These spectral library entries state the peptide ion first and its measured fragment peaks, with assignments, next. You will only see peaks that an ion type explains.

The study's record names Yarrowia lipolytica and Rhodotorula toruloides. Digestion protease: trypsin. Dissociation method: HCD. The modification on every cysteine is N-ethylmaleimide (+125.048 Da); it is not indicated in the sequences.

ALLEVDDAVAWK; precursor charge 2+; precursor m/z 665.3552
* m/z=130.086 h=0.05 assignment=y1-NH3+
* m/z=147.112 h=0.10 assignment=y1+
* m/z=157.132 h=0.76 assignment=a2+
* m/z=159.091 h=0.03 assignment=imm. W
* m/z=185.127 h=0.62 assignment=b2+
* m/z=199.180 h=0.05 assignment=internal LL-CO
* m/z=215.138 h=0.25 assignment=internal LE-CO
* m/z=227.174 h=0.05 assignment=internal LL
* m/z=243.133 h=0.42 assignment=internal LE
* m/z=298.211 h=0.23 assignment=b3+
* m/z=302.098 h=0.03 assignment=internal DDA
* m/z=333.191 h=0.22 assignment=y2+
* m/z=342.200 h=0.05 assignment=internal LEV
* m/z=399.258 h=0.07 assignment=a4+
* m/z=401.165 h=0.07 assignment=internal VDDA
* m/z=404.228 h=0.31 assignment=y3+
* m/z=427.253 h=0.16 assignment=b4+
* m/z=503.297 h=0.07 assignment=y4+
* m/z=573.293 h=0.10 assignment=y10++
* m/z=574.332 h=0.11 assignment=y5+
* m/z=689.359 h=0.13 assignment=y6+
* m/z=804.387 h=0.61 assignment=y7+
* m/z=903.454 h=1.00 assignment=y8+
* m/z=1032.496 h=0.90 assignment=y9+
* m/z=1145.580 h=0.60 assignment=y10+
Estimated probability: 99%